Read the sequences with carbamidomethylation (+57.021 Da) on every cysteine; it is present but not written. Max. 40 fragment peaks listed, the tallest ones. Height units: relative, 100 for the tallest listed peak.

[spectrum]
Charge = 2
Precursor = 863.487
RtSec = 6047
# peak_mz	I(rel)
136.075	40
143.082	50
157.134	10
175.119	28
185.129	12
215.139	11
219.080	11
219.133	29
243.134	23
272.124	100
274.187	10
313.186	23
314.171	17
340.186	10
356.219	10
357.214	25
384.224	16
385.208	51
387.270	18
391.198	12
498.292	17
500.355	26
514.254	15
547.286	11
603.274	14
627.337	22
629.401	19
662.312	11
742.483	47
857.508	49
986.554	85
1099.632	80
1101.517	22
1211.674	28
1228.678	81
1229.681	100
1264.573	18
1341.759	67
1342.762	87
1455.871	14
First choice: AAEILELEDLEILVR, 99%
Modified residues: none
Elemental formula: C77H132N18O26
Calculated monoisotopic mass: 1724.9560 Da
Share of listed intensity explained: 78%
Bond coverage: 13 of 14
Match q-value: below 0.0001
Precursor neutral mass: 1724.959 Da
Residues the ladder does not order: none
Fragment matches:
m/z 272.124: b3
m/z 1229.681: y10 isotope
m/z 1342.762: y11 isotope
m/z 986.554: y8
m/z 1228.678: y10
m/z 1099.632: y9
m/z 1341.759: y11
m/z 385.208: b4
m/z 143.082: b2
m/z 857.508: y7
m/z 742.483: y6
m/z 175.119: y1
m/z 500.355: y4
m/z 357.214: a4
m/z 243.134: internal EI
m/z 627.337: b6
m/z 629.401: y5
m/z 387.270: y3
m/z 314.171: internal AEI
m/z 498.292: b5
m/z 215.139: internal EI-CO
m/z 274.187: y2
m/z 356.219: internal EIL

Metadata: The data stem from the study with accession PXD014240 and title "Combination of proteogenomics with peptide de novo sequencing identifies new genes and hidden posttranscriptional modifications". The sample material stems from Sordaria macrospora. Conditions of this sample: strain: R19027 (wild type); genotype: wild type; genome: PRJNA391581; material: mycelium; time: 7 days; medium: BMM liquid medium; method: trypsin digestion, pH 8. The peptides result from digestion with trypsin.